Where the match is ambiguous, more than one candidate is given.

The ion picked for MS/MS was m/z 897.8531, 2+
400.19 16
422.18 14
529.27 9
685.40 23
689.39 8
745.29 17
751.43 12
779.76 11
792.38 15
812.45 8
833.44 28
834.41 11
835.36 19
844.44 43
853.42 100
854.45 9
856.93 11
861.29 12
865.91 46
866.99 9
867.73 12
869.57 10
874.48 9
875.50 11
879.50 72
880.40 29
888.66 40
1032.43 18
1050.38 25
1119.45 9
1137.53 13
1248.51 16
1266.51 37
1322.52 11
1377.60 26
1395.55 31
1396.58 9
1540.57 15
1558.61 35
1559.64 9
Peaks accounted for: y3 +YM[Oxidation]A 400.19, y4 +E 529.27, y6 +SE 745.29, y7 +E 874.48, y10 +YRE 1322.52, y13(2+) +LDD 833.44, b6 792.38, b8 +EE 1050.38, b9 +S 1137.53, b10 +E 1266.51, b11 +E 1395.55, b12 +Y 1558.61, b13(2+) +M[Oxidation] 853.42, b8-H2O 1032.43, b9-H2O 1119.45, b10-H2O 1248.51, b11-H2O 1377.60, b12-H2O 1540.57, b13-H2O(2+) 844.44, precursor-H2O(2+) 888.66, b11 M+1 1396.58, b12 M+1 1559.64
Putative peptide: ELDDYREESEEYM[Oxidation]A, probability 99%
Modified residues: oxidation on M13
Formula: C74H107N17O33S
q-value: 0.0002
Neutral mass: 1793.692 Da
Order not fixed by the main ion series: L2-D4, Y5-R6

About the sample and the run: Experimental condition: run type: standard; material: synthetic tryptic peptide pool. Fragmentation was carried out by CID, with Orbitrap Fusion ETD as the instrument. Fragments were measured at unit resolution, so match them within 0.5 m/z. Sample: chemically synthesised peptides.